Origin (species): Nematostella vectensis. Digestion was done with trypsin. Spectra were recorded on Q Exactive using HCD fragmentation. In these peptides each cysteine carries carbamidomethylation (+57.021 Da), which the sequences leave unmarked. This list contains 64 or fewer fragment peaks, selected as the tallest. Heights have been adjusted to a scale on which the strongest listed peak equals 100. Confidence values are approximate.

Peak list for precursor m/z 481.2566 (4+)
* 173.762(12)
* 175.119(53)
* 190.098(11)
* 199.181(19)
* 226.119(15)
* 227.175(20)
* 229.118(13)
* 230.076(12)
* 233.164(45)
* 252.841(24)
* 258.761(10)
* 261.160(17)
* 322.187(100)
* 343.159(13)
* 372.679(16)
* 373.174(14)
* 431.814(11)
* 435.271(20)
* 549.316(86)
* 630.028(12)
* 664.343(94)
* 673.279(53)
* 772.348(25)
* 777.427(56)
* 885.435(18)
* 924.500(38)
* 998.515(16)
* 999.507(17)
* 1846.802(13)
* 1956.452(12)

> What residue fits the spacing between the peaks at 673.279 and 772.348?
The observed gap, 99.069, agrees with the residue mass of valine (V), 99.068.

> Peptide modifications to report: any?
No modification to report.

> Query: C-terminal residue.
Arginine (R)

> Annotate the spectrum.
175.119 y1+ +R
322.187 y2+ +F
435.271 y3+ +I
549.316 y4+ +N
664.343 y5+ +D
777.427 y6+ +I
924.500 y7+ +F
373.174 b3+ +DKE
673.279 b6+ +GQD
772.348 b7+ +V
885.435 b8+ +L
998.515 b9+ +L
226.119 b2-H2O+
199.181 internal-LL-CO
227.175 internal-LL
229.118 internal-ID
230.076 internal-DN
233.164 internal-LF-CO
261.160 internal-LF
343.159 internal-QDV

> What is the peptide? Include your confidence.
1. DKEGQDVLLFIDNIFR | 0.99

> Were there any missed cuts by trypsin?
1: after K2.